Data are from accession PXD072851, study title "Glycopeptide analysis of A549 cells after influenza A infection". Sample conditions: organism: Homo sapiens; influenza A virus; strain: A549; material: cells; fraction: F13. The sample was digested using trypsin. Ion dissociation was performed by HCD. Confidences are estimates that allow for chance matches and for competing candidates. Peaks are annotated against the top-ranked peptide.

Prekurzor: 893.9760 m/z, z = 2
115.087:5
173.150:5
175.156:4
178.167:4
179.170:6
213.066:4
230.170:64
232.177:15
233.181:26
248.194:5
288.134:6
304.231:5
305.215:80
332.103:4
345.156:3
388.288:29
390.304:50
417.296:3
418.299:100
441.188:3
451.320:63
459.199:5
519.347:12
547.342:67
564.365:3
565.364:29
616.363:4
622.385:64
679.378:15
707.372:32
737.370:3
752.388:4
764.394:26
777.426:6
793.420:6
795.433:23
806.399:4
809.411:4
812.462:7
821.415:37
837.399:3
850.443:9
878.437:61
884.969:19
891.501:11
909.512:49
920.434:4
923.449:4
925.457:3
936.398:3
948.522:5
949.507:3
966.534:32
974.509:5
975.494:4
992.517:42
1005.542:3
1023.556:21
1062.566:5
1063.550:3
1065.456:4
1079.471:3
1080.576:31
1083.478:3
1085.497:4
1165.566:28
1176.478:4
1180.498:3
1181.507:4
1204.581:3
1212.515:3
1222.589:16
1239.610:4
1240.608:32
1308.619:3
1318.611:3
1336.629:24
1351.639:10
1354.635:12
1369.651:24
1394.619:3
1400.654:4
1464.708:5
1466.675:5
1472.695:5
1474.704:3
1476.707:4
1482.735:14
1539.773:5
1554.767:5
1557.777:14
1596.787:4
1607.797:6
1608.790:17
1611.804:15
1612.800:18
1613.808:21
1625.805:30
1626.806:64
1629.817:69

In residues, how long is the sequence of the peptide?
11 residues in total.

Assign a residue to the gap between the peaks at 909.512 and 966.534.
The spacing of 57.022 matches glycine (G), whose residue mass is 57.021.

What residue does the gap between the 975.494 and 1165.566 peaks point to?
Subtraction gives 190.072, which matches the residue mass of tryptophan (W) with oxidation to kynurenine (190.074).

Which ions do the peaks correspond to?
418.30 = b1, 305.22 = intact tag, 547.34 = b2, 622.39 = y3, 451.32 = y1, 878.44 = b6, 390.30 = a1, 909.51 = y5, 821.42 = b5, 1240.61 = y9, 707.37 = b3, 966.53 = y6, 1080.58 = y8, 565.36 = y2, 1165.57 = b8, 764.39 = b4, 1369.65 = y10, 1336.63 = b10, 795.43 = y4-NH3, 1023.56 = y7, 884.97 = precursor-H2O^2+, 1222.59 = b9, 679.38 = a3, 519.35 = a2, 1351.64 = y10-H2O, 850.44 = a6, 812.46 = y4, 793.42 = a5, 288.13 = int PW(kyn), 459.20 = int PW(kyn)GN, 975.49 = b7, 332.10 = int C(cam)GGG, 1063.55 = y8-NH3, 1204.58 = b9-H2O, 1318.61 = b10-H2O, 345.16 = int GPW(kyn), 949.51 = y6-NH3

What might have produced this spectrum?
(tmtpro)-LEC(cam)GGGPW(kyn)GNK(tmtpro) (probable, 90%)

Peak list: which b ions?
b1, b2, b3, b4, b5, b6, b7, b8, b9 and b10.